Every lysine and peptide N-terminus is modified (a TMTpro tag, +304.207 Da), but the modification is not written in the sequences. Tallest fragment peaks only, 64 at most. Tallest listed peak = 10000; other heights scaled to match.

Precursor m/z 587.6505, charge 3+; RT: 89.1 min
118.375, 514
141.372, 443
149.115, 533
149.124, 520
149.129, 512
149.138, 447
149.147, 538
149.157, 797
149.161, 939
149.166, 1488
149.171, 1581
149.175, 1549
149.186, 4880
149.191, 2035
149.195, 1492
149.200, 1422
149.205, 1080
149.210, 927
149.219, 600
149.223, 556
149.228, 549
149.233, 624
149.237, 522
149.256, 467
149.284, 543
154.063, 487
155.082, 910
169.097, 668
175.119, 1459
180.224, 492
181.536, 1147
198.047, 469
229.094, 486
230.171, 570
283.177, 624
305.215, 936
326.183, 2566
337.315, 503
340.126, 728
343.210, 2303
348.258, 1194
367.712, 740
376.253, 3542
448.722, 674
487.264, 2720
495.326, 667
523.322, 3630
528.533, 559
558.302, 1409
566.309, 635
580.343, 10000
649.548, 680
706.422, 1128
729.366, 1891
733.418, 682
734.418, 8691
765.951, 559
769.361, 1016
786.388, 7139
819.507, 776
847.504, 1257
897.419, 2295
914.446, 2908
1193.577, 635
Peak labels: 155.08 is int(GP) | 169.10 is int(PA) | 175.12 is y(1) | 229.09 is int(GGN) | 305.22 is whole tag | 326.18 is y(3)-NH3 | 343.21 is y(3) | 348.26 is a(1) | 376.25 is b(1) | 448.72 is y(10)-H2O 2+ | 487.26 is y(5) | 495.33 is a(2) | 523.32 is b(2) | 558.30 is y(6) | 580.34 is b(3) | 706.42 is a(5) | 729.37 is y(8) | 734.42 is b(5) | 769.36 is y(9)-NH3 | 786.39 is y(9) | 819.51 is a(6) | 847.50 is b(6) | 897.42 is y(10)-NH3 | 914.45 is y(10)
Sequences that fit:
1) AFGPGLQGGNAGSPAR - confident, 99%
Modifications: only the fixed ones
Molecular formula: C70[13C]7H122N22[15N]2O23
Calculated mass: 1759.9290 Da
Precursor error: +0.4 ppm
Backbone bonds with an ion: 11 of 15
Protein match: Filamin-A (Flna, Q8BTM8)
Precursor neutral mass: 1759.930 Da
Order taken from the database: P4-G5, G9-N10, G12-S13, P14-A15

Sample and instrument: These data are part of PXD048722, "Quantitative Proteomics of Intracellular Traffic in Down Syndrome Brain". organism=Mus musculus. The sample: strain: Ts65Dn x B6C3F1 offspring; material: cerebral cortex synaptic fraction; extract: Triton-insoluble synaptic fraction. The protease here was trypsin. Acquisition instrument: Orbitrap Fusion.